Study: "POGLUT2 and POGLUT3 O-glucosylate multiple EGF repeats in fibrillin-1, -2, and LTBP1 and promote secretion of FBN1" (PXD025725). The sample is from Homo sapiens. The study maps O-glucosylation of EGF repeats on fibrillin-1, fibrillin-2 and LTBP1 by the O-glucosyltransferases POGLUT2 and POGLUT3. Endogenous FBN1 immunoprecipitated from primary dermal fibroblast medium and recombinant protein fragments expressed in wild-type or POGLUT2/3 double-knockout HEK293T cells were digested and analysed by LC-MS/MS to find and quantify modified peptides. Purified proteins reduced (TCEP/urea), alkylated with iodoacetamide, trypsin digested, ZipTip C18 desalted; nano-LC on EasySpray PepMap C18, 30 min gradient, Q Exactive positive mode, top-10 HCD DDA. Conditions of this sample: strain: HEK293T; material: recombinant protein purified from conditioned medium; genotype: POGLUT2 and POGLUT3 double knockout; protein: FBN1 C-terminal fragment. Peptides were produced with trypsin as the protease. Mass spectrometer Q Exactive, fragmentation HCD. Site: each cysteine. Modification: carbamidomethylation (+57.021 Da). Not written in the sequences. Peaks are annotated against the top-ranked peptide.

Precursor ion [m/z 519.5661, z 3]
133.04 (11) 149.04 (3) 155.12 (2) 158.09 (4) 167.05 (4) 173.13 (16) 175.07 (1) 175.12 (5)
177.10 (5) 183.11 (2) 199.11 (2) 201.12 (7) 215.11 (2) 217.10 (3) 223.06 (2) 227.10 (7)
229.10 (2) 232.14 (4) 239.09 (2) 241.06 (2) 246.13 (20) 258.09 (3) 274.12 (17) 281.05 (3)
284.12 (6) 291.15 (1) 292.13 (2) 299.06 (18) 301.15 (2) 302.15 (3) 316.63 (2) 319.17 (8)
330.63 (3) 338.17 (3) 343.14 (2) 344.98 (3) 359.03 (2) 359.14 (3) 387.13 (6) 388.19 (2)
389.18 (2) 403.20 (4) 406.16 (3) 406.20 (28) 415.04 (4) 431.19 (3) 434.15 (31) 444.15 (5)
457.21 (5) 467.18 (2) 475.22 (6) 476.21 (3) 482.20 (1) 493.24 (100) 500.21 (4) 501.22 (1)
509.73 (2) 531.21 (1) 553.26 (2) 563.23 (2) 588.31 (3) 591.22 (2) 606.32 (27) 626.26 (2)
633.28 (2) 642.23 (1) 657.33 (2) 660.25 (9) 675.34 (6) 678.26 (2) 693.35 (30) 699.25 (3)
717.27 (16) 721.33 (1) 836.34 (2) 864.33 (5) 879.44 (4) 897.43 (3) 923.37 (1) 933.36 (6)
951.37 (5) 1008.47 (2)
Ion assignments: 175.12: y1 +R, 232.14: y2 +G, 319.17: y3 +S, 406.20: y4 +S, 493.24: y5 +S, 606.32: y6 +L, 693.35: y7 +S, 897.43: y9 +GF, 274.12: b2 +CL, 434.15: b3 +C, 531.21: b4 +P, 660.25: b5 +E, 717.27: b6 +G, 864.33: b7 +F, 951.37: b8 +S, 158.09: y1-NH3, 215.11: y2-NH3, 302.15: y3-NH3, 388.19: y4-H2O, 389.18: y4-NH3, 475.22: y5-H2O, 588.31: y6-H2O, 675.34: y7-H2O, 338.17: y7-H2O++, 879.44: y9-H2O, 1008.47: y10-H2O, 553.26: y11-H2O++, 633.28: y12-H2O++, 699.25: b6-H2O, 933.36: b8-H2O, 133.04: a1, 246.13: a2, 406.16: a3, 836.34: a7, 923.37: a8, 173.13: internal SL-CO, 175.07: internal SS, 183.11: internal SL-H2O, 199.11: internal PE-CO, 201.12: internal SL, 227.10: internal PE, 258.09: internal CP, 284.12: internal PEG, 292.13: internal GFS, 387.13: internal CPE, 431.19: internal PEGF, 444.15: internal CPEG, 500.21: internal LCPE
Plausible peptides:
* CLCPEGFSLSSSGR (confidence 99%)
Modified residues: only the fixed ones
Chemical formula: C63H101N19O23S2
Error: +0.4 ppm
Matched intensity: 82%
Bond coverage: 12 of 13
Organism: Homo sapiens